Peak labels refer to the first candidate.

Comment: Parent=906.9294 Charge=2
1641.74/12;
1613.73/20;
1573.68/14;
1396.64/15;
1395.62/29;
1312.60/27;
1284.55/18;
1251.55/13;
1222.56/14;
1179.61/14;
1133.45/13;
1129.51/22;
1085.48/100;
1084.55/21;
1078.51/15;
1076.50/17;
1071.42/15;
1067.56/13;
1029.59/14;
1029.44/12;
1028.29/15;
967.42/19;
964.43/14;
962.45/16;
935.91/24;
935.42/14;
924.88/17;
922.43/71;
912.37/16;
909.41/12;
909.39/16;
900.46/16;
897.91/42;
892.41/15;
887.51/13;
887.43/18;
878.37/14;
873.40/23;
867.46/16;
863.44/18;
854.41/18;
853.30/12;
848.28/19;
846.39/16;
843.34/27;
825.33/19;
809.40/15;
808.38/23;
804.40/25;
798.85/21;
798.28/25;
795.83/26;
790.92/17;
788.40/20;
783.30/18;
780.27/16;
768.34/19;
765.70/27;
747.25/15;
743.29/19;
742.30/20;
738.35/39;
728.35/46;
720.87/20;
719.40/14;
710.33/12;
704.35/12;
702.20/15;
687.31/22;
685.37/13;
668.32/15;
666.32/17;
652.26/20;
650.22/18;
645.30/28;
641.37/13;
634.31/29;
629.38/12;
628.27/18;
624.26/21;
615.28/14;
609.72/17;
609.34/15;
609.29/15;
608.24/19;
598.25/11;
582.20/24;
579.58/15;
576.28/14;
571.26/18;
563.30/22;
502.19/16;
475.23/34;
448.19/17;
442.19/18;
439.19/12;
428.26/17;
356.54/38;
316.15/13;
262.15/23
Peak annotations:
316.15,b3
563.30,y4
598.25,b6-NH3
615.28,b6
710.33,b7-H2O
728.35,b7
808.38,y6
854.41,y14-H2O^2
873.40,b8-H2O
897.91,precursor-H2O^2
922.43,y7
1076.50,b10
1085.48,y8
1312.60,y10
Candidate: SLDGQNIYNAC(+71.04)C(+71.04)TLR
How sure: almost certain
Other candidates: none close
Mods: propionamide on C11 and propionamide on C12 | Chemical formula: C74H121N23O26S2 | Calculated monoisotopic mass: 1811.8295 Da | Precursor error: +8.2 ppm | Explained intensity: 22% | Cleavages seen: 8 of 14 | Organism: Homo sapiens | Cleavage: one end was not made by the enzyme | Stretches of unproven order: S1-D3, G4-Q5, C12-R15

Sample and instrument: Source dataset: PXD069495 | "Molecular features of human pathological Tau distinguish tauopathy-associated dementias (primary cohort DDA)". This sample is of Homo sapiens origin. Sample conditions: material: cerebral cortex; clinical group: Alzheimer disease; extract: sarkosyl-insoluble fraction. Digestion protease: trypsin. Measured on timsTOF Pro.